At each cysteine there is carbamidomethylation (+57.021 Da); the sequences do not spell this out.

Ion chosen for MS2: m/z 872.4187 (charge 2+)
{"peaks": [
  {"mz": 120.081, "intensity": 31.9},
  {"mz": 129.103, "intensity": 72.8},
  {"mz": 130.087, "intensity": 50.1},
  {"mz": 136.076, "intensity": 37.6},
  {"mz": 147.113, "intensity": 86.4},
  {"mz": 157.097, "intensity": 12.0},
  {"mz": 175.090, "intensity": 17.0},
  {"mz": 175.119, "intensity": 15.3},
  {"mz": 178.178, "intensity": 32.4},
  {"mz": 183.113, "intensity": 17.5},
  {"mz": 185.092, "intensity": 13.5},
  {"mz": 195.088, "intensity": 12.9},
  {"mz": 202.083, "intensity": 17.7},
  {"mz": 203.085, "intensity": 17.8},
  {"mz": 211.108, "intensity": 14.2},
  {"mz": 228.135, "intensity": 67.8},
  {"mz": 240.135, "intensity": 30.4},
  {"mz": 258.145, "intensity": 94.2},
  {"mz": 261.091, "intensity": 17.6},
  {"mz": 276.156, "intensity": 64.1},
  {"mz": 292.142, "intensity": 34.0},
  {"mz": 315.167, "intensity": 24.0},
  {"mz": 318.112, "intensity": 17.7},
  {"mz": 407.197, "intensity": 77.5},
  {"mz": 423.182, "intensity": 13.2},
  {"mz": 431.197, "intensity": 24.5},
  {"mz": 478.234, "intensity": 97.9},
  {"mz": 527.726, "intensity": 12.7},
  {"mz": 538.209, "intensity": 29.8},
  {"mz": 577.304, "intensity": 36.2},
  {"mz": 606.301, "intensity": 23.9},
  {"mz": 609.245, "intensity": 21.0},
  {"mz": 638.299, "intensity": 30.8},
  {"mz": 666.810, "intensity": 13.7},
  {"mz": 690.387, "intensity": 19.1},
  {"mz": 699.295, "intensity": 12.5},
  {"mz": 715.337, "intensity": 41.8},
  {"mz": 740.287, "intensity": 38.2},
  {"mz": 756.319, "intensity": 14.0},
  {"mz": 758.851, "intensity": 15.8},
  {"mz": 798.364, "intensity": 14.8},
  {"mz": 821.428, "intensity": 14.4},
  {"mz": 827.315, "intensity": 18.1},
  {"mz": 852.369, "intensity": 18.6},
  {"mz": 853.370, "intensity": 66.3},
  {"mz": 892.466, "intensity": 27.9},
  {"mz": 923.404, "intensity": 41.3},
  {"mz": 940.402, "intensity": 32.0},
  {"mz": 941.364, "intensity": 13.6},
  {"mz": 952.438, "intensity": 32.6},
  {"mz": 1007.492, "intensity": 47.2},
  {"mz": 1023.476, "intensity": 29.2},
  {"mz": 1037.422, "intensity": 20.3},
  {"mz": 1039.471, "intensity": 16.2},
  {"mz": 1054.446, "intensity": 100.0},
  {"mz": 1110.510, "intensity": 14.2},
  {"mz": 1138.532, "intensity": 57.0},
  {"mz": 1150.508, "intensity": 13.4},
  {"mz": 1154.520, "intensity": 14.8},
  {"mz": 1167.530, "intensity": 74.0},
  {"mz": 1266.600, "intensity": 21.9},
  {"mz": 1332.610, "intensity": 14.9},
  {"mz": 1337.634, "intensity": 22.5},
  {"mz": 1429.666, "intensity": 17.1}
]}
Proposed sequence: INSPGHMDAMLVAMEK
ID confidence: 0.99
Elemental formula: C73H122N20O23S3
Calculated mass: 1742.8154 Da
Error: +4.3 ppm
Backbone bonds with an ion: 14 of 15
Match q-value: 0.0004
Termini: one end was not made by the enzyme
Order not shown by the fragments: I1-N2
Assignments: 147.113 -> y1 | 276.156 -> y2 | 407.197 -> y3 | 478.234 -> y4 | 577.304 -> y5 | 690.387 -> y6 | 821.428 -> y7 | 892.466 -> y8 | 1007.492 -> y9 | 1138.532 -> y10 | 638.299 -> y11(2+) | 1332.610 -> y12 | 666.810 -> y12(2+) | 1429.666 -> y13 | 715.337 -> y13(2+) | 758.851 -> y14(2+) | 228.135 -> b2 | 315.167 -> b3 | 606.301 -> b6 | 852.369 -> b8 | 923.404 -> b9 | 1054.446 -> b10 | 527.726 -> b10(2+) | 1167.530 -> b11 | 1266.600 -> b12 | 1337.634 -> b13 | 129.103 -> y1-H2O | 130.087 -> y1-NH3 | 258.145 -> y2-H2O | 211.108 -> b2-NH3 | 1037.422 -> b10-NH3 | 1150.508 -> b11-NH3 | 157.097 -> int(SP-CO) | 175.090 -> int(AM-CO) | 185.092 -> int(SP) | 195.088 -> int(GH) | 202.083 -> int(NS) | 203.085 -> int(AM) | 261.091 -> int(ME) | 292.142 -> int(PGH) | 318.112 -> int(MDA) | 423.182 -> int(PGHM) | 431.197 -> int(DAML) | 538.209 -> int(PGHMD) | 609.245 -> int(PGHMDA)

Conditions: The enzyme used for digestion was trypsin. Mass spectrometer: Orbitrap Fusion Lumos. Fragmentation method: HCD.